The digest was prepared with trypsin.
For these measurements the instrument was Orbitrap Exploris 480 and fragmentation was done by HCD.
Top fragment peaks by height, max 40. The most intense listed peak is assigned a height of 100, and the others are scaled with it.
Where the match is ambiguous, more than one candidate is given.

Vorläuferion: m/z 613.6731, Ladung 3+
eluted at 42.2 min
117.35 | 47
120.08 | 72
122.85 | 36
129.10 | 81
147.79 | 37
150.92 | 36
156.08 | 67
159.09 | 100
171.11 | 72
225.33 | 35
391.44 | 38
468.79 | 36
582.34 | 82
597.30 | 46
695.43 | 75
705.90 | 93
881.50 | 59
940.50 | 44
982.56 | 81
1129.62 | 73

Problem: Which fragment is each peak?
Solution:
y1: 156.08
y5: 582.34
y6: 695.43
y7: 881.50
y8: 982.56
y9: 1129.62
y12++: 705.90
b2: 171.11
b7: 597.30
b10-H2O: 940.50
F immonium: 120.08
W immonium: 159.09

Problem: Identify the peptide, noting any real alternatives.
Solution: LGGNSPALFTWLANLKH
Reliability: firm
Could also be: none close